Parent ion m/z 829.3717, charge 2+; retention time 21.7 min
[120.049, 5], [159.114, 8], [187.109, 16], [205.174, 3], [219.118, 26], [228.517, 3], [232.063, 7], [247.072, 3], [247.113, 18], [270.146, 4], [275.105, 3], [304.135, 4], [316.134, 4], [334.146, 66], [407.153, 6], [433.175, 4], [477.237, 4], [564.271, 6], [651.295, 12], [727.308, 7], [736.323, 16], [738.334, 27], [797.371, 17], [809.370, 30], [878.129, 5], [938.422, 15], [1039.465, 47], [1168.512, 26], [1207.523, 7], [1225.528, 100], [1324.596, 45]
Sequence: SVM[Oxidation]VGETEASSSSQDK
How sure: 99%
Close rivals: nothing close
Molecular formula: C64H108N18O31S
Theoretical neutral mass: 1656.7149 Da
Error: +8.4 ppm
Intensity explained: 93%
Cleavages seen: 11 of 15
Protein: Serine/threonine-protein phosphatase 4 regulatory subunit 2 (PPP4R2, Q9NY27)
Location: 270-285
Species: Homo sapiens
Measured neutral mass: 1656.729 Da
Explained peaks: 477.237 [y4], 564.271 [y5], 651.295 [y6], 738.334 [y7], 809.370 [y8], 938.422 [y9], 1039.465 [y10], 1168.512 [y11], 1225.528 [y12], 1324.596 [y13], 736.323 [y14++], 187.109 [b2], 334.146 [b3], 1207.523 [y12-H2O], 727.308 [y14-H2O++], 270.146 [b3-CH4SO], 316.134 [b3-H2O], 159.114 [a2], 797.371 [parent-CH4SO++], 219.118 [VM[Oxidation]-CO internal], 247.113 [VM[Oxidation] internal], 304.135 [M[Oxidation]VG internal]

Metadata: The sample analysed here came from Homo sapiens. The technique used to fragment the peptides was HCD.